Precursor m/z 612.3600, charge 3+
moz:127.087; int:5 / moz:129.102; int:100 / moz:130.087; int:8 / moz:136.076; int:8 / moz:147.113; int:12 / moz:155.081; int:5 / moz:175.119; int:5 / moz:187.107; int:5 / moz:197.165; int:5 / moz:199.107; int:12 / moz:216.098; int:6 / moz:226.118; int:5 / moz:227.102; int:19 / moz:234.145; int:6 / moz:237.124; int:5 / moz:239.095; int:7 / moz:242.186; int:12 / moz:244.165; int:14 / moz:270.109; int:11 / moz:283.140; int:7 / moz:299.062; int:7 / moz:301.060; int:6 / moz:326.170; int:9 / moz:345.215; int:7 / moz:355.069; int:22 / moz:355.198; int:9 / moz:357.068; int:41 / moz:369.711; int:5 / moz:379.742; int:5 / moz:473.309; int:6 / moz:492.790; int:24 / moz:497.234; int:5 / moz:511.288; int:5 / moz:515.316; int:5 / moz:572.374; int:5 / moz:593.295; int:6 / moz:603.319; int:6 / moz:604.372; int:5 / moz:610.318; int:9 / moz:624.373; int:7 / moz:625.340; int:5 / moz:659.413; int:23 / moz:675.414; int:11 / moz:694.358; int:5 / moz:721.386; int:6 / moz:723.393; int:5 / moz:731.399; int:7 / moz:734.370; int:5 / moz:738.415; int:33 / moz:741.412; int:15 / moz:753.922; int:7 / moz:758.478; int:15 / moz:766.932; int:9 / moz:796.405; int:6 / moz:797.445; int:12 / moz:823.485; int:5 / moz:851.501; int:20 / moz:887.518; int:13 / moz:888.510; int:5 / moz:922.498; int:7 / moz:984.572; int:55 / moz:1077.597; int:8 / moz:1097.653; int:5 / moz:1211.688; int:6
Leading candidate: LKGPDINLPEVSVKTPK
Probability correct: 99%
Competing matches: none close
Modified residues: none | Elemental formula: C83H143N21O25 | Monoisotopic mass: 1834.0564 Da | Matched intensity: 64% | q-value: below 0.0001 | Protein match: AHNAK nucleoprotein (Ahnak, E9Q616) | Protein positions: 681-697 | Species: Mus musculus | Neutral mass: 1834.058 Da
What each peak is: 127.087 is int. GP-CO, 129.102 is y1-H2O, 130.087 is y1-NH3, 147.113 is y1, 155.081 is int. GP, 187.107 is int. VS, 199.107 is int. TP, 227.102 is int. PE, 242.186 is b2, 244.165 is y2, 270.109 is int. GPD, 326.170 is int. PDI, 345.215 is y3, 369.711 is b7++, 379.742 is y7++, 473.309 is y4, 492.790 is y9++, 511.288 is b5, 572.374 is y5, 624.373 is b6, 659.413 is y6, 721.386 is b7-NH3, 738.415 is b7, 758.478 is y7, 797.445 is y15++, 851.501 is b8, 887.518 is y8, 984.572 is y9, 1077.597 is b10, 1097.653 is y10, 1211.688 is y11

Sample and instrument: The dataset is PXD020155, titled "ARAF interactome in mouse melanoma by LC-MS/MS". Sample species: Mus musculus. Recorded for this sample: strain: NRAS-mutated mouse melanoma cells; material: cultured melanoma cells; medium: HAM F-12 with 10% fetal bovine serum; extract: anti-ARAF immunoprecipitation, on-bead tryptic digest. Proteins were digested with trypsin. Run on Q Exactive HF-X, fragmented with HCD.